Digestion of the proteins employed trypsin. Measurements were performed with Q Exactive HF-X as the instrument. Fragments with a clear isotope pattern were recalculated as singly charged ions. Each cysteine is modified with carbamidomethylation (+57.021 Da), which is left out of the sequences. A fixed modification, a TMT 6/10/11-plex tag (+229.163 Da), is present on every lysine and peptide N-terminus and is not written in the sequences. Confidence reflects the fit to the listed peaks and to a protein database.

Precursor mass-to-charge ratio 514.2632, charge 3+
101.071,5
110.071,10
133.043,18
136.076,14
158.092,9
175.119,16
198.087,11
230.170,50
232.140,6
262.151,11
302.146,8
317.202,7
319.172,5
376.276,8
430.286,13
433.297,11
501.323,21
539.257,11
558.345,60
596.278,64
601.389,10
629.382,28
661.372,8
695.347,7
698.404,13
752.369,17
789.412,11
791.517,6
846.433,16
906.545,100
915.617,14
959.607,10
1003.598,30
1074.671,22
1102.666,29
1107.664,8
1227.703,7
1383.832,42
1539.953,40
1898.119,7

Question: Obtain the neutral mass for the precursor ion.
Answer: First m/z − 1.00728, then × 3: 1539.768 Da.

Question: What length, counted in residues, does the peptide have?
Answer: Peptide length = 14 residues.

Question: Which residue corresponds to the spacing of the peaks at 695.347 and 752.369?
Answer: The distance between the peaks is 57.022, which fits the residue mass of glycine (G), 57.021.

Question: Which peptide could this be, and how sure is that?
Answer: SLAGACGVGGYGSR (very high, 99%)

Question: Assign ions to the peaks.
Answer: [(175.119, "y1 +R"), (262.151, "y2 +S"), (319.172, "y3 +G"), (539.257, "y5 +GY"), (596.278, "y6 +G"), (695.347, "y7 +V"), (752.369, "y8 +G"), (317.202, "b1 +S"), (430.286, "b2 +L"), (501.323, "b3 +A"), (558.345, "b4 +G"), (629.382, "b5 +A"), (789.412, "b6 +C"), (846.433, "b7 +G"), (158.092, "y1-NH3"), (302.146, "y3-NH3"), (601.389, "a5"), (133.043, "C(cam) immonium"), (136.076, "Y immonium"), (230.170, "intact tag")]

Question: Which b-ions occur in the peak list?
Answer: b1, b2, b3, b4, b5, b6 and b7.

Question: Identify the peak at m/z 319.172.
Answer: The peak at m/z 319.172 is the ion y3, which here means the last 3 residues (GSR), charge 1+.

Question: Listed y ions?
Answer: y1, y2, y3, y5, y6, y7 and y8.